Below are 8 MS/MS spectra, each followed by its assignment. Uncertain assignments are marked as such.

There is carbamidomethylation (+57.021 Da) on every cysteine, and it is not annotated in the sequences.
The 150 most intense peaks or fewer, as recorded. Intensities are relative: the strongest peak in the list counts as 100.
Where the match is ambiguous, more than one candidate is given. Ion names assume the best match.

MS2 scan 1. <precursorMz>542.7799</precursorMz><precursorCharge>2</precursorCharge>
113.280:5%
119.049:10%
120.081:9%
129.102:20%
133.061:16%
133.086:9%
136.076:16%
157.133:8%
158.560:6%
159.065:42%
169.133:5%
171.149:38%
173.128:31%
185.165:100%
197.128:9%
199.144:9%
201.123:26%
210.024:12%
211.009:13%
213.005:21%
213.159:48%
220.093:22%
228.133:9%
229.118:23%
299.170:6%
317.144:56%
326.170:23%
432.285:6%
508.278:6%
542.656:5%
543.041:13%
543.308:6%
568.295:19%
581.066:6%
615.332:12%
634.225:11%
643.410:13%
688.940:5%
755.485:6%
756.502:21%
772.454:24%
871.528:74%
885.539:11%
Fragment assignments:
- y(1)+ +N, 133.061
- y(2)+ +S, 220.093
- y(3)+ +P, 317.144
- b(2)+ +SI, 201.123
- b(5)-H2O+, 508.278
- a(2)+, 173.128
Rank 1: SIPVELEPSN
Confidence in the match: fairly confident
Error: +0.4 ppm

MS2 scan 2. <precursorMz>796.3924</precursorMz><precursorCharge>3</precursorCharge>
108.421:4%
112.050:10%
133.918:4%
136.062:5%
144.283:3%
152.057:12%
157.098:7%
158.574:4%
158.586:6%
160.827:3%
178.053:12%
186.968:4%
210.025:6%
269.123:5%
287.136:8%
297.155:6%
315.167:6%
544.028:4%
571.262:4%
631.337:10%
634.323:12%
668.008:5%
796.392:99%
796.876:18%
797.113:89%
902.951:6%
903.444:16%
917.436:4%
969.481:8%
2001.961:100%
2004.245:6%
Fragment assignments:
- y(6)+, 631.337
- y(16)++, 917.436
- y(18)+ +PA, 2001.961
- b(2)+ +VG, 157.098
- b(4)+ +AS, 315.167
- b(4)-H2O+, 297.155
- precursor+++, 796.392
- int(GASA), 287.136
Rank 1: VGASAPAIDYHSQQM(ox)ALPASTQK
Confidence in the match: tentative

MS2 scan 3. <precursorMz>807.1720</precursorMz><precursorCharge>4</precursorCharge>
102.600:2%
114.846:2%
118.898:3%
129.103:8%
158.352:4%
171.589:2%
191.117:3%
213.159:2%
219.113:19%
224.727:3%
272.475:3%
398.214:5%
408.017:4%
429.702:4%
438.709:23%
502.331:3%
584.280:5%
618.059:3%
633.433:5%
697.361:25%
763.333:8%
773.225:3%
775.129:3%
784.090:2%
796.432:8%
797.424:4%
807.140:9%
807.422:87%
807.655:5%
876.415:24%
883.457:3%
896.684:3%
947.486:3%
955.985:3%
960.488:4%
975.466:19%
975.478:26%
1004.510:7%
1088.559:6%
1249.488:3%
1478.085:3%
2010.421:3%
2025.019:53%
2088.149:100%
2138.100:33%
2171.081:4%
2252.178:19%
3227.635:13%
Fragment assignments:
- y(3)+ +HNK, 398.214
- y(5)+ +AD, 584.280
- y(6)+ +I, 697.361
- y(7)+ +V, 796.432
- y(19)+, 2025.019
- y(20)+ +L, 2138.100
- y(22)+++ +VL, 784.090
- b(7)+, 763.333
- b(8)+ +L, 876.415
- b(8)++, 438.709
- b(9)+ +V, 975.478
- b(10)+ +L, 1088.559
- y(1)-H2O+, 129.103
- y(19)-NH3++, 1004.510
- b(8)-H2O++, 429.702
- a(9)+, 947.486
- int(LV), 213.159
Rank 1: M(ox)AKEGETLVLLDGTEAKLNADTLVIADHNK
Confidence in the match: fairly confident
Error: -0.3 ppm

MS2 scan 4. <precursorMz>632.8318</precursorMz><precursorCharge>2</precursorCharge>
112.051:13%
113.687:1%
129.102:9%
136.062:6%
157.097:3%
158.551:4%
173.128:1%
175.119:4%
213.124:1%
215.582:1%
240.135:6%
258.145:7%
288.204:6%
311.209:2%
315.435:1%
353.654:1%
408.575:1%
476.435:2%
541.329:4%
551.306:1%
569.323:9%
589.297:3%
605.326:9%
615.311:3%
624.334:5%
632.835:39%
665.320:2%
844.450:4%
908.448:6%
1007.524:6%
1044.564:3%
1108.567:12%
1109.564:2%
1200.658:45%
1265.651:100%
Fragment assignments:
- y(1)+ +R, 175.119
- y(2)+ +L, 288.204
- y(5)+ +M(ox)TE, 665.320
- y(7)+ +DK, 908.448
- y(8)+ +V, 1007.524
- y(9)+ +T, 1108.567
- b(2)+ +GV, 157.097
- b(3)+ +T, 258.145
- y(7)-CH4SO+, 844.450
- y(9)-CH4SO+, 1044.564
- b(3)-H2O+, 240.135
- a(2)+, 129.102
- precursor++, 632.835
- y(9)+ M+1, 1109.564
Rank 1: GVTVDKM(ox)TELR
Confidence in the match: confident
Error: -0.2 ppm

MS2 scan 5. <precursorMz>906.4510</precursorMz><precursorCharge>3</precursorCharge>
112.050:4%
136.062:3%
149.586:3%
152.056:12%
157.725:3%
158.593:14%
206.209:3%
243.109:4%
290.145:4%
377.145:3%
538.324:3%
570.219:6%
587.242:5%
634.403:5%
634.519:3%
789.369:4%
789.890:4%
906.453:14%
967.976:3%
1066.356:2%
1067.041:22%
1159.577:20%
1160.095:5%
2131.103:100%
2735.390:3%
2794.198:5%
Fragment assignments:
- y(18)++, 967.976
- y(20)+ +PV, 2131.103
- b(6)+, 587.242
- b(6)-NH3+, 570.219
- precursor+++, 906.453
- int(NQ), 243.109
- int(PVILD), 538.324
Rank 1: ASNQGEPVILDINADAGKAYADTVER
Confidence in the match: tentative

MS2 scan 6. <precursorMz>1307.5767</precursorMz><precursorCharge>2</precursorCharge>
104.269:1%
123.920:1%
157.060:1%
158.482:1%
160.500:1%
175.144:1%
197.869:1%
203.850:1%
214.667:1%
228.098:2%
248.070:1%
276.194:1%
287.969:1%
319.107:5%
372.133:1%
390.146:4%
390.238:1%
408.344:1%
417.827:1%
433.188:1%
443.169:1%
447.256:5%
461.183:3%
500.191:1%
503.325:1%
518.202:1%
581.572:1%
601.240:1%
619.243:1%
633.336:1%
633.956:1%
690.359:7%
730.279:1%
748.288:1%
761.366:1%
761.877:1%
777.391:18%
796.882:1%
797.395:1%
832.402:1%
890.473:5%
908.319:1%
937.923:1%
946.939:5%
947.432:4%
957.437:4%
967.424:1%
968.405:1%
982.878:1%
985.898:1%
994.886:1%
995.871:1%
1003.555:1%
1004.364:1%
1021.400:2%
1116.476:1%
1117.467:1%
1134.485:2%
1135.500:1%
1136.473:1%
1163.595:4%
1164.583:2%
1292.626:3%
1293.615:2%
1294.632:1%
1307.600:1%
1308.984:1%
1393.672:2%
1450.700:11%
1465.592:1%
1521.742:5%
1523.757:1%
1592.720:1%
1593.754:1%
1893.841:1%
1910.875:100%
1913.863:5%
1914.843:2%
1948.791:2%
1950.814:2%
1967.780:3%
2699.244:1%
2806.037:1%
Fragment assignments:
- y(8)+, 1021.400
- y(9)+ +L, 1134.485
- b(5)+, 518.202
- b(14)+, 1593.754
- y(9)-H2O+, 1116.476
- b(5)-H2O+, 500.191
Rank 1: QGM(ox)ANSISM(ox)TWQLLCDEHGFTR
Confidence in the match: tentative

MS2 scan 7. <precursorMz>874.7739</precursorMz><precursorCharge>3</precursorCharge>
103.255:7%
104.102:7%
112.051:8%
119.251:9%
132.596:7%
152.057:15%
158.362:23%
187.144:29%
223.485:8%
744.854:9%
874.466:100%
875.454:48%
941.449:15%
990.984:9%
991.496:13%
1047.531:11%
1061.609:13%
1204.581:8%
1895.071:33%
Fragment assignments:
- y(13)++, 744.854
- y(16)++ +FVM(ox), 941.449
- y(17)++ +V, 990.984
- y(18)++ +I, 1047.531
- y(21)++ +NAE, 1204.581
- a(2)+, 187.144
Rank 1: TLNAEIVFVM(ox)SQGTDTPEQLKER
Confidence in the match: tentative

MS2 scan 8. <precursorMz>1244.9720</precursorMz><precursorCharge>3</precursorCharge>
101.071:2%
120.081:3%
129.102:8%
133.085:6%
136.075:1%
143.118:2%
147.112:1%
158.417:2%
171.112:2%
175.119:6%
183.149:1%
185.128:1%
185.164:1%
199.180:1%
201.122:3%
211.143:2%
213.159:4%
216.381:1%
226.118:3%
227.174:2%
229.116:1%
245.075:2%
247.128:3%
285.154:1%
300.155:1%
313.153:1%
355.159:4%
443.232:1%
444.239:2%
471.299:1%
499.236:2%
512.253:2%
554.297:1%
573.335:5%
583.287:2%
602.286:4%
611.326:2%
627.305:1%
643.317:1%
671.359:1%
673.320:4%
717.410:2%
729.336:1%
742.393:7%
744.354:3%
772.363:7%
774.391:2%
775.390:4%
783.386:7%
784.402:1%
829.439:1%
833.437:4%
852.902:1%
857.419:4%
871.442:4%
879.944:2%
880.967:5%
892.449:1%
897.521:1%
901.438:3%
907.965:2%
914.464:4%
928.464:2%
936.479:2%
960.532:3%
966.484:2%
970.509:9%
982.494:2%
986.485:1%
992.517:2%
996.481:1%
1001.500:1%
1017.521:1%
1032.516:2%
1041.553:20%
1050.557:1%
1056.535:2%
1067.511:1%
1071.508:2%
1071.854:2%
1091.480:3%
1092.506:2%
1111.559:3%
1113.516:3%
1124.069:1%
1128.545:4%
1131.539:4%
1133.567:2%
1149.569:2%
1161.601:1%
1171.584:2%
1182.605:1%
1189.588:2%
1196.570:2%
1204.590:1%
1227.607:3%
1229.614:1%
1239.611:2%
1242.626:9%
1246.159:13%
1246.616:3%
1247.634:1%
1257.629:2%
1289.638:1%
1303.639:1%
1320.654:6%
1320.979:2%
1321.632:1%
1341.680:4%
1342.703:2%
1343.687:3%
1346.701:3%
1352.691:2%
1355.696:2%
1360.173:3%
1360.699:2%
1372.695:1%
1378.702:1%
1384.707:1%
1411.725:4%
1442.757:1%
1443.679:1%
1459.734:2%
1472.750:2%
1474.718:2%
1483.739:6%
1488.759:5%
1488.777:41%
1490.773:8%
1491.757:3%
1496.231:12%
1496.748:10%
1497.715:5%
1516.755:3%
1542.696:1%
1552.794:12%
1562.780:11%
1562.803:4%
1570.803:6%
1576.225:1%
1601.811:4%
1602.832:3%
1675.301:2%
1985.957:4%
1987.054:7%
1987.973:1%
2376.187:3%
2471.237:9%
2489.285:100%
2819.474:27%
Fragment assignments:
- y(2)+ +VE, 247.128
- y(6)+, 717.410
- y(13)+, 1488.777
- y(27)++, 1496.231
- b(2)+ +AV, 171.112
- b(3)+ +E, 300.155
- b(9)+, 857.419
- b(10)+ +I, 970.509
- b(11)+ +A, 1041.553
- b(15)++, 742.393
- b(16)+ +S, 1570.803
- b(18)++ +LM, 907.965
- b(19)++ +G, 936.479
- b(23)++, 1171.584
- y(2)-H2O+, 229.116
- y(11)-NH3+, 1246.616
- y(23)-NH3++, 1289.638
- b(13)-H2O++, 611.326
- b(14)-H2O+, 1352.691
- b(16)-H2O+, 1552.794
- b(17)-H2O++, 833.437
- b(20)-NH3+, 1985.957
- a(2)+, 143.118
- a(9)+, 829.439
- int(PQE), 355.159
- int(PTML), 443.232
- int(KLSD), 444.239
- immonium Q, 101.071
- immonium F, 120.081
Rank 1: AVEGGKLSDIAPTMLSLMGMEIPQEMTGKPLFIVE
Confidence in the match: fairly confident
Error: +1.2 ppm

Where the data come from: The analysed material came from Escherichia coli. Enzymatic digestion was performed using trypsin. Acquired on Q Exactive Plus. Where isotope peaks gave a fragment's charge, it was converted to its singly charged m/z.